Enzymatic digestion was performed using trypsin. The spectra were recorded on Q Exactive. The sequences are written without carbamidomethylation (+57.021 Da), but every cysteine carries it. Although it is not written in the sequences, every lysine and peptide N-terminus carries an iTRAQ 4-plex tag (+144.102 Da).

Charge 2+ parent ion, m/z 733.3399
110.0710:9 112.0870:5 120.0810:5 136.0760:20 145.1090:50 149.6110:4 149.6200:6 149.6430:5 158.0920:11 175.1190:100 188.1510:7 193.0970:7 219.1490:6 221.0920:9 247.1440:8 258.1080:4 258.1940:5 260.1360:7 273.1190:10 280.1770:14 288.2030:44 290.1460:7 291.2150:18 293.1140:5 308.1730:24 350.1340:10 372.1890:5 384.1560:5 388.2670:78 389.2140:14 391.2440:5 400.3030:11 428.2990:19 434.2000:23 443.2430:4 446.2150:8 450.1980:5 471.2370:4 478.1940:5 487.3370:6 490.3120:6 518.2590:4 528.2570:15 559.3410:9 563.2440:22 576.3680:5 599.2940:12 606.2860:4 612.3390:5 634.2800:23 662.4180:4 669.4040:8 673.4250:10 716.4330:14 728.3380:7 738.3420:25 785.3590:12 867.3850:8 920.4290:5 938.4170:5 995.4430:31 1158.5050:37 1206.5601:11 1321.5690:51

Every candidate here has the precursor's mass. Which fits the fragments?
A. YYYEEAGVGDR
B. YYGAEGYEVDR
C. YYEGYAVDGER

B; YYGAEGYEVDR.

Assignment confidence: very strong, 99%
Fragment annotation:
112.0870  immonium R-NH3
136.0760  immonium Y
145.1090  cleaved tag
158.0920  y1-NH3+
175.1190  y1+
193.0970  int. YG-CO
221.0920  int. YG
258.1080  int. GAE
273.1190  y2-NH3+
280.1770  a1+
290.1460  y2+
293.1140  int. YE
308.1730  b1+
350.1340  int. EGY
372.1890  y3-NH3+
389.2140  y3+
434.2000  y7++
443.2430  a2+
471.2370  b2+
518.2590  y4+
528.2570  b3+
599.2940  b4+
728.3380  b5+
738.3420  y6+
785.3590  b6+
867.3850  y7+
938.4170  y8+
995.4430  y9+
1158.5050  y10+